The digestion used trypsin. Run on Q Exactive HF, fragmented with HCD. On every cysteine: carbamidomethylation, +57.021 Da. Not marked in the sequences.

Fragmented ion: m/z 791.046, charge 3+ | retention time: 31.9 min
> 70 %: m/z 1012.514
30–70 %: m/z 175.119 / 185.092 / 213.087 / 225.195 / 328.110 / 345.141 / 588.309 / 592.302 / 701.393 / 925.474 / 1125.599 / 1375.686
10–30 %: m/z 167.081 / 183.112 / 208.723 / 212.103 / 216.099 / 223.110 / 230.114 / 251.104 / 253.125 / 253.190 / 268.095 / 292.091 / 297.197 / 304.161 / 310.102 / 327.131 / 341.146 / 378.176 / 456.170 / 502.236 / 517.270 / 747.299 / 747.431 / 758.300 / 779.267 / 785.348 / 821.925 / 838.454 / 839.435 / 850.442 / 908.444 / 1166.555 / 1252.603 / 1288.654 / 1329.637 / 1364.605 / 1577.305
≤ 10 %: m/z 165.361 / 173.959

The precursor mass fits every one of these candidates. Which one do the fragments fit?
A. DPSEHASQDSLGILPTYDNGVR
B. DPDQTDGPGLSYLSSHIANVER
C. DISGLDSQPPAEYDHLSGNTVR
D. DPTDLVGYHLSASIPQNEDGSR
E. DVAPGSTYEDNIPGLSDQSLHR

B. For the b and y ions, the match counts are 2 for A, 16 for B, 1 for C, 2 for D and 2 for E.

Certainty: 0.99
Marked peaks: 175.119 y1+ | 185.092 a2+ | 212.103 GPG internal | 213.087 b2+ | 230.114 QT internal | 251.104 SY internal | 304.161 y2+ | 310.102 b3-H2O+ | 327.131 DGPG internal | 328.110 b3+ | 341.146 PDQ internal | 345.141 DQT internal | 456.170 b4+ | 517.270 y4+ | 588.309 y5+ | 701.393 y6+ | 821.925 y15++ | 838.454 y7+ | 850.442 y16++ | 908.444 y8-NH3+ | 925.474 y8+ | 1012.514 y9+ | 1125.599 y10+ | 1288.654 y11+ | 1375.686 y12+